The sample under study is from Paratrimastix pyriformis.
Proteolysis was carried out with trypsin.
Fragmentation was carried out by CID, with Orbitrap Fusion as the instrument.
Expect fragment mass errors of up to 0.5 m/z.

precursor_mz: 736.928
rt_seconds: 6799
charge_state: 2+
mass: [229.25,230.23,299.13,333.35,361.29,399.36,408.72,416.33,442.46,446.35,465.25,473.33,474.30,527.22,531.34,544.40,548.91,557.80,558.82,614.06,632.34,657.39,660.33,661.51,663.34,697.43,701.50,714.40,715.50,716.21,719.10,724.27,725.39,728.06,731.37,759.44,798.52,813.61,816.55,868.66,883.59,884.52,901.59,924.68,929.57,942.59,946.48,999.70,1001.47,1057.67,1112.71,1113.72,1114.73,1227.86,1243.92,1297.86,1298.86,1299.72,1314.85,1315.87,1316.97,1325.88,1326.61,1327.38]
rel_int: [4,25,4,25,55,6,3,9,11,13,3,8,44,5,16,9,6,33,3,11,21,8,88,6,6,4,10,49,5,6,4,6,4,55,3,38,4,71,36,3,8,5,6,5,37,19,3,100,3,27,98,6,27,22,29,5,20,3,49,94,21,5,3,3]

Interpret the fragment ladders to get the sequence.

Neutral mass 1471.841 Da (precursor m/z 736.928, 2+).

The y series is read from the C-terminus and starts from water plus a proton (19.018):
y? 416.33: +397.31 = a stretch of undetermined residues
y? 544.40: +128.07 = Q
y? 657.39: +112.99 = L/I
y? 714.40: +57.01 = G
y? 813.61: +99.21 = V
y? 942.59: +128.98 = E
y? 999.70: +57.11 = G
y? 1112.71: +113.01 = L/I
MH+ - last y ion: 360.14 = M with the terminal +229.16

b ions, from the N-terminus, starting at a proton (1.007):
b1 361.29: +360.28 = M with the terminal +229.16
b2 474.30: +113.01 = L/I
b3 531.34: +57.04 = G
b4 660.33: +128.99 = E
b5 759.44: +99.11 = V
b6 816.55: +57.11 = G
b7 929.57: +113.02 = L/I
b8 1057.67: +128.10 = Q
b9 1114.73: +57.06 = G
b10 1227.86: +113.13 = L/I
b11 1298.86: +71.00 = A
From the last b ion up to MH+ less water: 155.98 = R

(+229.16)-MLGEVGLQGLAR is the matched peptide, and its calculated mass is 1471.838 Da. Telling L from I takes more than these masses.

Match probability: 0.99
Marked peaks: y2-NH3 (229.25) | a1 (333.35) | b1 (361.29) | y4-NH3 (399.36) | y4 (416.33) | a2 (446.35) | b2 (474.30) | y5-NH3 (527.22) | b3 (531.34) | y5 (544.40) | a4 (632.34) | y6 (657.39) | b4 (660.33) | b4 iso1 (661.51) | y7-NH3 (697.43) | y7 (714.40) | y7 iso1 (715.50) | precursor-H2O++ (728.06) | a5 (731.37) | b5 (759.44) | b6-H2O (798.52) | y8 (813.61) | b6 (816.55) | a7 (901.59) | y9-H2O (924.68) | b7 (929.57) | y9 (942.59) | y10 (999.70) | b8 (1057.67) | y11 (1112.71) | y11 iso1 (1113.72) | b9 (1114.73) | b10 (1227.86) | b11 (1298.86) | b11 iso1 (1299.72)